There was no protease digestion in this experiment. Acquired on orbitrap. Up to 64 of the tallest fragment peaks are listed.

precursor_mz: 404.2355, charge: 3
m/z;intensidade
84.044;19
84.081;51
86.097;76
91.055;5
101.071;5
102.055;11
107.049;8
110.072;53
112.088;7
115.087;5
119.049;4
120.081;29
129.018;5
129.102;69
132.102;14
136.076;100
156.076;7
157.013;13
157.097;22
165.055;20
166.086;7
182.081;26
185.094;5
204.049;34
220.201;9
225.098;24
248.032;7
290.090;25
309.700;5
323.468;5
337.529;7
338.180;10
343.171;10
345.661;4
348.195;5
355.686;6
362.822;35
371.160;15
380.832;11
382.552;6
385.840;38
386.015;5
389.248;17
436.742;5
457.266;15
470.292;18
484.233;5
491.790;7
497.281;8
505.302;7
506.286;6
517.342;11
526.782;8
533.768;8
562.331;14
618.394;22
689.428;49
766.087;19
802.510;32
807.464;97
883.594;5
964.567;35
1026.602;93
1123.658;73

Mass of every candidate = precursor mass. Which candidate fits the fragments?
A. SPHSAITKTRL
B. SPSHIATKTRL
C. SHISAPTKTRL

B: SPSHIATKTRL. Count the b and y ions that match: 10 for A, 12 for B and 9 for C.

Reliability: very strong
Ions assigned: 84.081 (imm(K-NH3)), 86.097 (imm(L/I)), 110.072 (imm(H)), 112.088 (imm(R-NH3)), 132.102 (y1+), 157.097 (a2+), 185.094 (b2+), 309.700 (y5++), 338.180 (int. SHI), 389.248 (y3+), 470.292 (y8++), 517.342 (y4+), 562.331 (y10++), 618.394 (y5+), 689.428 (y6+), 802.510 (y7+), 1026.602 (y9+), 1123.658 (y10+)